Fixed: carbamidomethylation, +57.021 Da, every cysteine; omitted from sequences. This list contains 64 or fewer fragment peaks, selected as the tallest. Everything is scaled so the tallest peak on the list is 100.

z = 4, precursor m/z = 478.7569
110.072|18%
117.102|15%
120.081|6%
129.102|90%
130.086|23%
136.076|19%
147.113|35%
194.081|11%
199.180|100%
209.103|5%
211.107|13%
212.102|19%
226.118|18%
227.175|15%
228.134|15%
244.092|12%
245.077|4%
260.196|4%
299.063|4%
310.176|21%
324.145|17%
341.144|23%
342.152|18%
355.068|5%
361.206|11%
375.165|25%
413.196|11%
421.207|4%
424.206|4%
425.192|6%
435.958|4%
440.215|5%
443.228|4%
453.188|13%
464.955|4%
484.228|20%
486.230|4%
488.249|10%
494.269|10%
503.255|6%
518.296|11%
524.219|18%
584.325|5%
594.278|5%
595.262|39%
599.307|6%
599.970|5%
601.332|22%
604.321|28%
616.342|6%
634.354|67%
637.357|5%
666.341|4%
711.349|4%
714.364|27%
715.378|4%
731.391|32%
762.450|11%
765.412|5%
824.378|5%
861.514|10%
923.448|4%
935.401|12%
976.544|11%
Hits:
- VQGFHAAPQDVKPNYLK: 99%
Modifications: none
Theoretical neutral mass: 1911.0003 Da
Precursor error: -0.9 ppm
Protein: MMS19 nucleotide excision repair protein homolog (MMS19, Q96T76)
Protein positions: 877-893
Taxon: Homo sapiens
Marked peaks:
110.072|18% "immonium H"
117.102|15% "?"
120.081|6% "immonium F"
129.102|90% "y1-H2O"
130.086|23% "y1-NH3"
136.076|19% "immonium Y"
147.113|35% "y1"
194.081|11% "?"
199.180|100% "?"
209.103|5% "?"
211.107|13% "b2-NH3"
212.102|19% "?"
226.118|18% "?"
227.175|15% "?"
228.134|15% "b2"
244.092|12% "?"
245.077|4% "?"
260.196|4% "y2"
299.063|4% "?"
310.176|21% "?"
324.145|17% "?"
341.144|23% "internal-PQD"
342.152|18% "?"
355.068|5% "?"
361.206|11% "?"
375.165|25% "internal-PNY"
413.196|11% "internal-GFHA"
421.207|4% "?"
424.206|4% "?"
425.192|6% "?"
435.958|4% "?"
440.215|5% "internal-PQDV"
443.228|4% "?"
453.188|13% "?"
464.955|4% "?"
484.228|20% "?"
486.230|4% "?"
488.249|10% "internal-PNYL"
494.269|10% "y13+++"
503.255|6% "?"
518.296|11% "?"
524.219|18% "?"
584.325|5% "?"
594.278|5% "?"
595.262|39% "?"
599.307|6% "?"
599.970|5% "?"
601.332|22% "y10++"
604.321|28% "?"
616.342|6% "?"
634.354|67% "y5"
637.357|5% "?"
666.341|4% "?"
711.349|4% "b7"
714.364|27% "?"
715.378|4% "?"
731.391|32% "?"
762.450|11% "y6"
765.412|5% "?"
824.378|5% "?"
861.514|10% "y7"
923.448|4% "?"
935.401|12% "?"
976.544|11% "y8"

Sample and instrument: The sample analysed here came from Homo sapiens. Dissociation method: HCD.